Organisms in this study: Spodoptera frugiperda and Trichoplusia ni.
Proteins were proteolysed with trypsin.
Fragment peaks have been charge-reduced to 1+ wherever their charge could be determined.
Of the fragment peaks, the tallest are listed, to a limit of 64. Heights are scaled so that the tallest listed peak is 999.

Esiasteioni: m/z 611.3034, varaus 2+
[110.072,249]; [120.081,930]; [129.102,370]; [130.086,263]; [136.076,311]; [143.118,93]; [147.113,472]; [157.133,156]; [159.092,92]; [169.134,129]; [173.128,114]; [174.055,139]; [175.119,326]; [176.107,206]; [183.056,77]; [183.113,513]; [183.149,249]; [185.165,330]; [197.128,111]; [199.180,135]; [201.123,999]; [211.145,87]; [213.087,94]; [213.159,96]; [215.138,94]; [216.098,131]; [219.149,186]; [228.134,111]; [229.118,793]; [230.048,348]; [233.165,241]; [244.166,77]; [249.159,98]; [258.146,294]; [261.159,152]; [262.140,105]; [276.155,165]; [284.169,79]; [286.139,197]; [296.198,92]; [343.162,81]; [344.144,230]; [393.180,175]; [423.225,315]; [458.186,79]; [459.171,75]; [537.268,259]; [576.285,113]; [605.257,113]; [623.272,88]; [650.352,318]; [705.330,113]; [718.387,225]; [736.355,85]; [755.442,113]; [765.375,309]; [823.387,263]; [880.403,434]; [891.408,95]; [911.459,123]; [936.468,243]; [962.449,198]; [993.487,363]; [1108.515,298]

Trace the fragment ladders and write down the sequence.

From precursor m/z 611.3034 and charge 2+, the neutral mass comes to 1220.592 Da.

In the y series, reading runs from the C-terminus and begins at water plus a proton (19.018):
y1 147.113: +128.095 = K
y2 276.155: +129.042 = E
y3 423.225: +147.070 = F
y4 537.268: +114.043 = N
y5 650.352: +113.084 = L/I
y6 765.375: +115.023 = D
y7 880.403: +115.028 = D
y8 993.487: +113.084 = L/I
y9 1108.515: +115.028 = D
Remaining mass between the last y ion and MH+: 113.08 = L/I

The sequence assigned to this spectrum is LDLDDLNFEK, and its computed mass is 1220.592 Da. Caveat: nothing in these steps tells L from I.

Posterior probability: 0.99
Fragment ions: imm F 120.08, y(1)-H2O 129.10, y(1)-NH3 130.09, y(1) 147.11, a(2) 201.12, internal LN 228.13, b(2) 229.12, y(2)-H2O 258.15, y(2) 276.16, internal DLN 343.16, internal DLD 344.14, y(3) 423.23, internal DDLN 458.19, internal DLDD 459.17, y(4) 537.27, y(5) 650.35, y(6) 765.38, y(7) 880.40, y(8) 993.49, y(9) 1108.52